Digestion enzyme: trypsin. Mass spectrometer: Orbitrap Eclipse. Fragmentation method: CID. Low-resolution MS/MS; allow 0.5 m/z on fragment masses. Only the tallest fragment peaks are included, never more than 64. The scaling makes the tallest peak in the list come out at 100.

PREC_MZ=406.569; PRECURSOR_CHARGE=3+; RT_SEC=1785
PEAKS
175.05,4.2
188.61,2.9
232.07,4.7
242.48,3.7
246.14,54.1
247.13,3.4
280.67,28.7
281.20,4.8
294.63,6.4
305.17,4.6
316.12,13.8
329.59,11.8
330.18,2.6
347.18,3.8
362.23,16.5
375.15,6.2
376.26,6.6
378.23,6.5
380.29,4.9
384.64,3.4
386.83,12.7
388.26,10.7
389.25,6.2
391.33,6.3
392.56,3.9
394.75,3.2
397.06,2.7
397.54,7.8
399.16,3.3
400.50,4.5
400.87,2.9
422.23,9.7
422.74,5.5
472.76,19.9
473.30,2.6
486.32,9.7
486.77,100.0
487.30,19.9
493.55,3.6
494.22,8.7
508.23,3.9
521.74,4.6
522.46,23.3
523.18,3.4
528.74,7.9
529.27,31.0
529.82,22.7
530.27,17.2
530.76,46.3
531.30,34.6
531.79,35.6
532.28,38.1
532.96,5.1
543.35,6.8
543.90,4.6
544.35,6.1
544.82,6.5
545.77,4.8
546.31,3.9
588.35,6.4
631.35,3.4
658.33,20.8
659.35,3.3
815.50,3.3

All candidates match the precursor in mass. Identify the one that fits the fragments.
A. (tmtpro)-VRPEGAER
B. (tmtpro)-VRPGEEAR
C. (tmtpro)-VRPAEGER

Answer: B

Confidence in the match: 98%
Fragment assignments: 175.05 = y1 | 246.14 = y2 | 280.67 = b2++ | 329.59 = y6++ or b3++ | 375.15 = y3 | 376.26 = a1 | 422.23 = b5++ | 486.77 = b6++ | 522.46 = b7++ | 532.28 = a2 | 658.33 = y6 | 659.35 = y6 isotope